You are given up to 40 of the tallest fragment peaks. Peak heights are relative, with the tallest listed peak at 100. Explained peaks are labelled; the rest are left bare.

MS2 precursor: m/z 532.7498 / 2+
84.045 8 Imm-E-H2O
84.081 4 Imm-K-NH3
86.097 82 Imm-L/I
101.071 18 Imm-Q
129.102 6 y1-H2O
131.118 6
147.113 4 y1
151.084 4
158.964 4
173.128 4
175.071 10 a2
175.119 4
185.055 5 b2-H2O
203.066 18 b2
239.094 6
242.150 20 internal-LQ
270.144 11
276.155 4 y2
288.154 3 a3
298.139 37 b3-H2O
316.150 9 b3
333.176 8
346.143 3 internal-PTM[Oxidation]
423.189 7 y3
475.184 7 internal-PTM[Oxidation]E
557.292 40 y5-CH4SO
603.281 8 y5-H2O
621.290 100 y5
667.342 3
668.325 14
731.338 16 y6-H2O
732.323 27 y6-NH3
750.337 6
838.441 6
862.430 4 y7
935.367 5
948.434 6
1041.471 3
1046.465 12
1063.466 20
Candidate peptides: {"DSLQPTM[Oxidation]EK": "high"}
Modifications: oxidation on M7 | Elemental formula: C43H73N11O18S | Calculated monoisotopic mass: 1063.4856 Da | Mass error: -0.5 ppm | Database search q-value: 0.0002 | Source protein: CDP-diacylglycerol--glycerol-3-phosphate 3-phosphatidyltransferase (pgsA, A0A060HMF5) | Residues: 7-15 | Organism: Nitrososphaera viennensis | Stretches of unproven order: D1-S2, P5-T6

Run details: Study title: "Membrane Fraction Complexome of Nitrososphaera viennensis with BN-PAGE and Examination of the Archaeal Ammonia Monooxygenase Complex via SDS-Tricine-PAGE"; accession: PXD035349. The origin of the sample is Nitrososphaera viennensis EN76. Experimental condition: strain: EN76; material: membrane fraction; medium: freshwater medium with ammonium chloride and pyruvate; setting: continuous bioreactor culture; extract: n-dodecyl-beta-D-maltoside solubilised membrane proteins, gel bands. enzyme=trypsin. Note that the instrument was Q Exactive HF. These are deconvoluted peaks, so an ion of higher charge, the precursor included, can appear at its 1+ m/z.